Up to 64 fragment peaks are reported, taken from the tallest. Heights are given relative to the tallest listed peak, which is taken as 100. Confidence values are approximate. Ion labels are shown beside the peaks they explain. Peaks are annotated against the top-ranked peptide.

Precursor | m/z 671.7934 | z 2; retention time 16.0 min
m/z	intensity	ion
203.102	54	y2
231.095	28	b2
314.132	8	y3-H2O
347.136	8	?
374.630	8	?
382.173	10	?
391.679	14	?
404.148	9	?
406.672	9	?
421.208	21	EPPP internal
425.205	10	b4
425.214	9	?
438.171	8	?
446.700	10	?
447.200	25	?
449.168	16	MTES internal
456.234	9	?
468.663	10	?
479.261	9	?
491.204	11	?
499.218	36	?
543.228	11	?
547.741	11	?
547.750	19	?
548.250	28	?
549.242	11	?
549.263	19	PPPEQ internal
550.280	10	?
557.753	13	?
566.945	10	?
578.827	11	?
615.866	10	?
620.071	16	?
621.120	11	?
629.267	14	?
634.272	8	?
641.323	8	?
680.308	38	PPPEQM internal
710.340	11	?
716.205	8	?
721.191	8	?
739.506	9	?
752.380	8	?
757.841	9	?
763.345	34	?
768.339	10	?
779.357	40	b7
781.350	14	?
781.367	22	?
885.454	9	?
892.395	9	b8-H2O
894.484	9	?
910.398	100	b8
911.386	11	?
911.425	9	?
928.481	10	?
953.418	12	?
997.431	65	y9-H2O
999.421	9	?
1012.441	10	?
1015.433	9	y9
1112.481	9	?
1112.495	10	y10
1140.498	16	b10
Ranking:
  TEPPPEQMTESP	99%
Modified residues: none
Precursor mass error: -2.7 ppm
Matched intensity: 42%
Backbone bonds with an ion: 6 of 11
Protein match: Tumor protein D52 (Tpd52, Q62393)
Position in protein: 213-224
Protein's organism: Mus musculus
Order not shown by the fragments: T1-E2, P5-Q7, T9-E10, S11-P12

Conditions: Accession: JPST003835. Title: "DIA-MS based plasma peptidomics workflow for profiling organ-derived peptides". The sample was obtained from Mus musculus. Experimental condition: material: kidney; extract: endogenous peptide extract. The analysis was done without digesting the sample with a protease. What were the spectra measured on? timsTOF HT.